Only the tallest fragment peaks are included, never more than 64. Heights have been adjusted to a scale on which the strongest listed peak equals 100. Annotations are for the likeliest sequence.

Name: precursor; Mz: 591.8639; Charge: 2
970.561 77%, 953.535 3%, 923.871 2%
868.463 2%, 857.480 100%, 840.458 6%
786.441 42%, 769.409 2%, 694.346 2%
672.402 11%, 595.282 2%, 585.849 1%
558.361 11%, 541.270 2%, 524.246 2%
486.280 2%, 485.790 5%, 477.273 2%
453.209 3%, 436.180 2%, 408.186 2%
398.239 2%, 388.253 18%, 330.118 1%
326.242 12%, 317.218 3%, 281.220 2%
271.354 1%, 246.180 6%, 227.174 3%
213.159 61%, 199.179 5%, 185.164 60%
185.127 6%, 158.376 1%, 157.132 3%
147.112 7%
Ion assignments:
- y1 +K, 147.112
- y2 +V, 246.180
- y3 +A, 317.218
- y4 +A, 388.253
- y6 +GI, 558.361
- y7 +N, 672.402
- y8 +N, 786.441
- y9 +A, 857.480
- y10 +I, 970.561
- y10^2+, 485.790
- b2 +VL, 213.159
- b3 +I, 326.242
- y8-NH3, 769.409
- y9-NH3, 840.458
- y10-NH3, 953.535
- y10-NH3^2+, 477.273
- a2, 185.164
- internal IA-CO, 157.132
- internal IA, 185.127
- internal LI-CO, 199.179
- internal LI, 227.174
Peptide: VLIANNGIAAVK
Probability correct: 0.99
Molecular formula: C53H95N15O15 | Theoretical neutral mass: 1181.7132 Da | Mass error: +0.0 ppm | Matched intensity: 94% | Bond coverage: 9 of 11 | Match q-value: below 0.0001

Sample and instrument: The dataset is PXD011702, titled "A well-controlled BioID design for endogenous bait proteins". Derived from Homo sapiens. Sample details: strain: HCT116; material: cells; treatment: doxorubicin and biotin; dose: doxorubicin 1 µM; biotin 50 µM; time: 24 h; medium: McCoy's 5A with dialyzed FBS; extract: streptavidin enrichment of biotinylated proteins. Protease for the digest: trypsin. The experiment used Q Exactive as its mass spectrometer. Fragments with a clear isotope pattern were recalculated as singly charged ions.